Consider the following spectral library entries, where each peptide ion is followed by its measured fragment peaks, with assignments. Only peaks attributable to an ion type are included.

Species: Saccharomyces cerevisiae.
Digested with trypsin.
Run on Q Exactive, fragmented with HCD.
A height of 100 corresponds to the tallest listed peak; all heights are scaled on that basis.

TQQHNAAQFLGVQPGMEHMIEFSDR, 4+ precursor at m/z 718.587
-----
200.104,4 int AQ
228.134,4 int VQ
230.113,4 b2
233.165,5 int FL-CO
243.133,4 int IE
261.158,4 int FL
276.135,3 int QF
285.156,12 int GVQ
318.181,3 int FLG
340.656,4 b6++
377.178,5 y3
415.166,4 int PGME
431.694,11 b8-NH3++
440.204,14 b8++
513.740,24 b9++
524.241,18 y4
552.221,4 int PGMEH
598.792,5 b11++
653.287,16 y5
676.291,12 y11++
680.310,14 b6
683.264,5 int PGMEHM
724.817,100 y12++
751.348,27 b7
766.372,21 y6
779.843,26 y13-H2O++
780.335,59 y13-NH3++
838.387,4 y14++
866.893,34 y15++
879.403,54 b8
897.407,25 y7
1026.472,27 b9
1034.473,22 y8
1163.505,10 y9
1196.581,10 b11
1448.628,51 y12
-----
Confidence: confident, 99%

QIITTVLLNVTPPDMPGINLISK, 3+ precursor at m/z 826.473
-----
214.154,16 a2
228.133,14 int LN
234.144,13 y2
242.149,16 b2
315.162,6 int NVT
355.230,4 b3
638.385,18 b6-H2O
641.344,96 y12++
656.396,17 b6
751.469,21 b7-H2O
752.458,14 b7-NH3
769.474,28 b7
841.509,37 y8
864.551,5 b8-H2O
882.562,5 b8
972.548,13 y9
996.603,5 b9
1087.575,6 y10
1184.631,16 y11
1281.683,100 y12
1382.738,14 y13
-----
Confidence: confident, 99%

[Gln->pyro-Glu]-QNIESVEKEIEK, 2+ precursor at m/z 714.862
-----
102.055,14 immonium E
129.102,49 y1-H2O
130.086,16 y1-NH3
147.112,60 y1
226.081,11 b2
258.144,36 y2-H2O
276.155,37 y2
311.171,100 a3
339.167,78 b3
389.240,15 y3
468.209,16 b4
481.266,13 y8++
545.779,17 y9++
636.296,21 b6-H2O
775.417,60 y6
961.512,57 y8
1040.483,21 b9
1090.549,48 y9
1153.569,22 b10
-----
Confidence: confident, 99%

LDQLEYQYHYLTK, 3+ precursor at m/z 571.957
-----
129.102,49 y1-H2O
130.086,37 y1-NH3
136.075,100 immonium Y
147.112,49 y1
197.128,18 int LT-H2O
201.123,70 a2
215.138,18 int LT
229.118,18 b2
244.093,65 int DQ
248.160,39 y2
357.176,41 b3
361.244,11 y3
524.305,17 y4
558.271,13 y8++
661.364,21 y5
734.855,15 y11-NH3++
824.424,15 y6
952.484,13 y7
1115.558,38 y8
-----
Confidence: probable, 90%

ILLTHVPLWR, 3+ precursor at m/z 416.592
-----
110.072,25 immonium H
175.119,11 y1
199.180,40 a2
227.176,14 b2
286.171,12 y4++
334.188,6 int HVP
338.181,12 int THV
344.172,6 y2-NH3
352.197,17 int LTH
404.234,14 y6++
454.761,8 y7++
474.284,6 y3
511.299,5 y8++
554.308,7 y4-NH3
571.335,100 y4
670.403,27 y5
807.464,11 y6
908.511,11 y7
-----
Confidence: confident, 99%